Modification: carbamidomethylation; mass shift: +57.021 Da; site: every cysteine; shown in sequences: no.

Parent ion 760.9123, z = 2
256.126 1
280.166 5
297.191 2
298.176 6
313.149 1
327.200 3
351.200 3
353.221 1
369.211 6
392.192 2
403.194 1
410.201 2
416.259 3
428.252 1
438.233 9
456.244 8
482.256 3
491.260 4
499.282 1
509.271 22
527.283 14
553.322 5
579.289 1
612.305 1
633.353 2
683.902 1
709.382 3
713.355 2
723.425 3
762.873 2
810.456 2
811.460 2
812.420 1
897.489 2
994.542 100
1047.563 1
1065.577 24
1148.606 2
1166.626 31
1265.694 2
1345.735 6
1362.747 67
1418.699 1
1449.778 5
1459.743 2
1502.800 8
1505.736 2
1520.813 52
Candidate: ASPVTAPSSGLHAAVR
Probability correct: 0.99
PTMs: none
Elemental formula: C65H109N21O21
Error: -0.4 ppm
Bonds covered: 11 of 15
Protein's organism: Mus musculus
Measured neutral mass: 1519.810 Da
Order not fixed by the main ion series: G10-L11, A13-R16
Ion assignments: 994.542 [y10] | 1362.747 [y14] | 1520.813 [p] | 1166.626 [y12] | 1065.577 [y11] | 509.271 [b6-H2O] | 527.283 [b6] | 438.233 [b5-H2O] | 456.244 [b5] | 298.176 [internal-PVT] | 369.211 [internal-PVTA] | 1449.778 [y15] | 280.166 [internal-PVT-H2O] | 553.322 [y5] | 416.259 [y4] | 723.425 [y7] | 1148.606 [y12-H2O] | 897.489 [y9] | 633.353 [y13(2+)] | 810.456 [y8] | 811.460 [y8 M+1] | 1265.694 [y13] | 1047.563 [y11-H2O] | 256.126 [b3] | 428.252 [a5] | 579.289 [internal-PSSGLH]

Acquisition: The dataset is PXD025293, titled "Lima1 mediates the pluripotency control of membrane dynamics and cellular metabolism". Organism of origin: Mus musculus. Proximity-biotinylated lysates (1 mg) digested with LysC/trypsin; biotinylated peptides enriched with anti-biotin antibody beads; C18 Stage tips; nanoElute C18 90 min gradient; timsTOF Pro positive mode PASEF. The sample: treatment: proximity-dependent biotinylation of Lima1 interactors; extract: anti-biotin antibody enrichment of biotinylated peptides. Cleavage enzyme: trypsin. Which instrument? timsTOF Pro. Processing: isotope clusters collapsed and converted to charge 1; other peaks left as measured.